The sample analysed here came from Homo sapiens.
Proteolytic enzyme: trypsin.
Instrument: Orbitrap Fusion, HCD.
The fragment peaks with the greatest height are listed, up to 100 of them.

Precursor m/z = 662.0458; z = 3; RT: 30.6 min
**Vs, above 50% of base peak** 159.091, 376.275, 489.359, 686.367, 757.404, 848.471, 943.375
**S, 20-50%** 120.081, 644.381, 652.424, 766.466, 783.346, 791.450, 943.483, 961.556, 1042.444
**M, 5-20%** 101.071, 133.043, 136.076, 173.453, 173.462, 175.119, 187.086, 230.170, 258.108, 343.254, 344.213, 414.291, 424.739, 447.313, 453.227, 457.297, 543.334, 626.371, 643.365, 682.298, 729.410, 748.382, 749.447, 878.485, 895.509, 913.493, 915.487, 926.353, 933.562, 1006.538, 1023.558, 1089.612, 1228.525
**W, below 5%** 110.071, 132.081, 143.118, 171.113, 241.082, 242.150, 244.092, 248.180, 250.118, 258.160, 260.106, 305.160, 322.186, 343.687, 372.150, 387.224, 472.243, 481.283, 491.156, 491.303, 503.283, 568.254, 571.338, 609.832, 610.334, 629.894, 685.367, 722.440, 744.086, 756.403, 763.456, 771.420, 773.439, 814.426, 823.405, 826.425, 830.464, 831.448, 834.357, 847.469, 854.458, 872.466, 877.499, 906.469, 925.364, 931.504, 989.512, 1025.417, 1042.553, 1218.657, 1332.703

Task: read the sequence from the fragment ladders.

Charge 3+ and m/z 662.0458 put the neutral mass of the precursor at 1983.116 Da.

y series from the C-terminal end, starting value H2O + H+ (19.018):
y1 376.275: +357.257 = K(+229.16)
y2 489.359: +113.084 = L/I
y3 652.424: +163.065 = Y
y4 766.466: +114.042 = N
y5 895.509: +129.043 = E
y6 1023.558: +128.049 = Q
Last y ion to MH+: 960.56 = an unresolved gap

Beginning at a proton (1.007), read the b ions from the N-terminus:
b1 343.254: +342.247 = L/I with the terminal +229.16
b2 414.291: +71.037 = A
b3 543.334: +129.043 = E
b4 644.381: +101.047 = T
b5 791.450: +147.069 = F
b6 848.471: +57.021 = G
b7 961.556: +113.085 = L/I
b8 1089.612: +128.056 = Q
b9 1218.657: +129.045 = E
b10 1332.703: +114.046 = N
Last b -> MH+ - H2O (whole peptide): 633.41 = an unresolved gap

(tmt)-IAETFGLQENYIK(tmt) is the matched peptide, and its calculated mass is 1983.108 Da. These steps cannot tell L from I.

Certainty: 99%
Fragment annotation: 376.275 (y1); 489.359 (y2); 652.424 (y3); 766.466 (y4); 895.509 (y5); 1023.558 (y6); 343.254 (b1); 414.291 (b2); 543.334 (b3); 644.381 (b4); 791.450 (b5); 848.471 (b6); 961.556 (b7); 1089.612 (b8); 1218.657 (b9); 1332.703 (b10); 877.499 (y5-H2O); 878.485 (y5-NH3); 1006.538 (y6-NH3); 503.283 (y6-H2O++); 626.371 (b4-H2O); 773.439 (b5-H2O); 830.464 (b6-H2O); 763.456 (a5); 933.562 (a7); 143.118 (int GL-CO); 171.113 (int GL); 242.150 (int LQ); 244.092 (int EN); 258.108 (int QE); 372.150 (int QEN); 101.071 (immonium Q); 120.081 (immonium F); 136.076 (immonium Y); 230.170 (whole tag)
Probably mixed in: (tmt)-NINDAWVC(cam)TNDMFR (3+), giving 175.119 (y1); 322.186 (y2); 453.227 (y3); 457.297 (b2); 568.254 (y4); 571.338 (b3); 682.298 (y5); 686.367 (b4); 757.404 (b5); 783.346 (y6); 943.375 (y7); 943.483 (b6); 1042.444 (y8); 1042.553 (b7); 1228.525 (y9)